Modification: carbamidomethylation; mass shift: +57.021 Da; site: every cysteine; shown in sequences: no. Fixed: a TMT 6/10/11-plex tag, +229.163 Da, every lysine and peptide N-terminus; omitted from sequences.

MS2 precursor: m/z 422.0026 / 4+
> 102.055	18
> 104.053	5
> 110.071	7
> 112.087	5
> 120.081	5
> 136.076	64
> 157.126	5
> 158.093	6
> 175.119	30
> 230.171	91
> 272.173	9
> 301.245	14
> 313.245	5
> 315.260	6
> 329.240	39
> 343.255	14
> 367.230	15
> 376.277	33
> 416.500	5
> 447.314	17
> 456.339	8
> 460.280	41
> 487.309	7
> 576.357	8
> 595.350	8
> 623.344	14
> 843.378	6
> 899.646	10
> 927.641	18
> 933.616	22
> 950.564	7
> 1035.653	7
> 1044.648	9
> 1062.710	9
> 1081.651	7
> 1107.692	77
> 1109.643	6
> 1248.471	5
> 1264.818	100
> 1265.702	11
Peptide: VMYEKEAK (99%)
Calculated mass: 1683.9838 Da | Error: -1.5 ppm | Matched intensity: 51% | Bonds covered: 7 of 7 | From protein: Tubulin-specific chaperone A (TBCA, O75347) | Position in protein: 24-31 | Taxon: Homo sapiens | Observed mass: 1683.981 Da | Stretches of unproven order: none
Fragment ions:
230.171	whole tag
136.076	imm(Y)
460.280	b2
329.240	b1
376.277	y1
933.616	y4
102.055	imm(E)
447.314	y2
623.344	b3
301.245	a1
1044.648	y5-H2O
595.350	a3
576.357	y3
1081.651	a5
1109.643	b5
104.053	imm(M)

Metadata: This one is from Homo sapiens. Recorded for this sample: strain: iPSC line with NKX2-1 GFP and SFTPC tdTomato reporters; material: iPSC-derived alveolar epithelial type 2 cells; genotype: doxycycline-inducible KRAS G12D in AAVS1; extract: whole proteome; tmt mix: doxycycline vs vehicle. Digest: trypsin. Spectra from Q Exactive HF-X. Peaks come from MaxQuant's processed lists, in which most multiply charged fragments are given as 1+.